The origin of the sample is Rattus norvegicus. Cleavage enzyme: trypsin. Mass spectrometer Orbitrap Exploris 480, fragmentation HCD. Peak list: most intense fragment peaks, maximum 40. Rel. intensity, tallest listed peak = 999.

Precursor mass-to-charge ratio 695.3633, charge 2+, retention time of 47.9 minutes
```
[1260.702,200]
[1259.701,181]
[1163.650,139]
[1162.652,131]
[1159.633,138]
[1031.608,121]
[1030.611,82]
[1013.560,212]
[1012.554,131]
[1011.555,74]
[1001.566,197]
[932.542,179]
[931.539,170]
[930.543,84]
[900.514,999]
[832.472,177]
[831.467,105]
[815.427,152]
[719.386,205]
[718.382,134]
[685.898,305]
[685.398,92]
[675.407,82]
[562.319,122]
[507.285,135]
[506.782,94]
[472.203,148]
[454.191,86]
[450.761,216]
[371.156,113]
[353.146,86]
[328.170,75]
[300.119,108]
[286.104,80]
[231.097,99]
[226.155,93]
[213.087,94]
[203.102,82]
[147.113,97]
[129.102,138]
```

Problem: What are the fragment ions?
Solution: 147.113 y1 +K | 562.319 y5 | 675.407 y6 +I | 900.514 y8 +PQ | 450.761 y8++ | 1001.566 y9 +T | 1159.633 y11 +SA | 231.097 b2 +ET | 129.102 y1-H2O | 213.087 b2-H2O | 300.119 b3-H2O | 371.156 b4-H2O | 472.203 b5-H2O | 203.102 a2

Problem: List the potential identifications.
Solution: ETSATPQISNLTK, 99%

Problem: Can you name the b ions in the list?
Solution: b2.

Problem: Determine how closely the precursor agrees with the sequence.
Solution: A theoretical m/z of 695.3646 puts the error at -1.9 ppm.

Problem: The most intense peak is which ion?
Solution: It is y8 at m/z 900.514: the last 8 residues (PQISNLTK), charge 1+.

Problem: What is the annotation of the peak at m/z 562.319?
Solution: The ion observed at m/z 562.319 is y5. It represents the last 5 residues (SNLTK), charge 1+.